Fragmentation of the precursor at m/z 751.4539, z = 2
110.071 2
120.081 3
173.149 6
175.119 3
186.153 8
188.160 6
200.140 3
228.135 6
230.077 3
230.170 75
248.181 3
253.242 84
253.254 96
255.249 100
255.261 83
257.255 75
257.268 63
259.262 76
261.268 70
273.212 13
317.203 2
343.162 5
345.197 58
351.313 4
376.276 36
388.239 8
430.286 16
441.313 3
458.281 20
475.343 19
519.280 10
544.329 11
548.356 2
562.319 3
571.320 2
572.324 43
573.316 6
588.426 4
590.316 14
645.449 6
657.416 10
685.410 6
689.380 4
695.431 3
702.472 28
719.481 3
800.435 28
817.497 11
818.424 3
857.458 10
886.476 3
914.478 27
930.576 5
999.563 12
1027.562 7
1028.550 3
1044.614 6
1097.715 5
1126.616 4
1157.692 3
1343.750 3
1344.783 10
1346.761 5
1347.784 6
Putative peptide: [TMT6plex]-DLNIDGGIVK[TMT6plex]
Assignment confidence: high, 99%
PTMs: a TMT 6/10/11-plex tag on the N-terminus and a TMT 6/10/11-plex tag on K10; Calculated mass: 1500.8917 Da; Precursor error: +1.0 ppm; Share of listed intensity explained: 36%; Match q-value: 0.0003; Protein: Metallo-beta-lactamase domain-containing protein (MGAL_10B050781, A0A8B6EC04); Location: 565-574; Organism: Mytilus galloprovincialis; Observed mass: 1500.893 Da; Residues the ladder does not order: none
Annotation:
110.071 2 unknown
120.081 3 unknown
173.149 6 unknown
175.119 3 unknown
186.153 8 unknown
188.160 6 unknown
200.140 3 unknown
228.135 6 int GGI
230.077 3 int DGG
230.170 75 tag ion
248.181 3 unknown
253.242 84 unknown
253.254 96 unknown
255.249 100 unknown
255.261 83 unknown
257.255 75 unknown
257.268 63 unknown
259.262 76 unknown
261.268 70 unknown
273.212 13 unknown
317.203 2 a1
343.162 5 int NID
345.197 58 b1
351.313 4 unknown
376.276 36 y1
388.239 8 unknown
430.286 16 a2
441.313 3 unknown
458.281 20 b2
475.343 19 y2
519.280 10 unknown
544.329 11 a3
548.356 2 unknown
562.319 3 unknown
571.320 2 unknown
572.324 43 b3
573.316 6 unknown
588.426 4 y3
590.316 14 unknown
645.449 6 y4
657.416 10 a4
685.410 6 b4
689.380 4 unknown
695.431 3 unknown
702.472 28 y5
719.481 3 unknown
800.435 28 b5
817.497 11 y6
818.424 3 unknown
857.458 10 b6
886.476 3 unknown
914.478 27 b7
930.576 5 y7
999.563 12 a8
1027.562 7 b8
1028.550 3 unknown
1044.614 6 unknown
1097.715 5 unknown
1126.616 4 unknown
1157.692 3 unknown
1343.750 3 unknown
1344.783 10 unknown
1346.761 5 unknown
1347.784 6 unknown
Likely co-fragmented peptide: [TMT6plex]-SAMAVEESSDEINK[TMT6plex]EILYK[TMT6plex]R (4+), giving y1 175.119, b2 388.239, b3 519.280, b4 590.316, b5 689.380, b6 818.424

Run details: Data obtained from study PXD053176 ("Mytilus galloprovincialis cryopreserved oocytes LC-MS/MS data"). The sample was taken from Mytilus galloprovincialis. Recorded for this sample: material: oocytes; multiplexed conditions: seawater control, DMSO 1.5 M, ethylene glycol 1.5 M, each cryoprotectant with flash freezing or monitored slow freezing; fraction: 4. Protease used: trypsin. Instrument of acquisition: LTQ Orbitrap Elite.